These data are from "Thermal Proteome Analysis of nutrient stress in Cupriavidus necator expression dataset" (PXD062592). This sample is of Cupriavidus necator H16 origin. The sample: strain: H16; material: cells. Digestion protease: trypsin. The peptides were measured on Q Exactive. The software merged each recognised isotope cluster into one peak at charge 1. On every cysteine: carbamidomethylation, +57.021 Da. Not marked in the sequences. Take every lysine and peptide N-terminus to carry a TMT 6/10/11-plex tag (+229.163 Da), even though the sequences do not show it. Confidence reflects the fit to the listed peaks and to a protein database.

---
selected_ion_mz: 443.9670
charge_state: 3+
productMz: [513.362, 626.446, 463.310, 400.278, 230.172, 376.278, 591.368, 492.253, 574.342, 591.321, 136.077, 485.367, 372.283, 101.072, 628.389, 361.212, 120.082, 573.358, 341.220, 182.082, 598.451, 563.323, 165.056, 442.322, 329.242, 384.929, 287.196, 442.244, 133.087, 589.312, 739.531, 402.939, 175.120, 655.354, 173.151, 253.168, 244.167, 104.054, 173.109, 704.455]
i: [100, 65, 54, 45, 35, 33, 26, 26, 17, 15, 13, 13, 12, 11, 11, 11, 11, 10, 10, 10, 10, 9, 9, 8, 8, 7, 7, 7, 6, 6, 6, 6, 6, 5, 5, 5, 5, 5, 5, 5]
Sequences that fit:
- GLLLLQSK (confidence 75%)
- VIALLQSK (confidence 20%)
More than one sequence is compatible with the scan.
Observed mass: 1328.879 Da
Ion assignments under the best match: 376.278 = y1; 463.310 = y2; 591.368 = y3; 704.455 = y4; 287.196 = b1; 400.278 = b2; 513.362 = b3; 626.446 = b4; 739.531 = b5; 573.358 = y3-H2O; 574.342 = y3-NH3; 372.283 = a2; 485.367 = a3; 598.451 = a4; 101.072 = Imm-Q; 230.172 = tag ion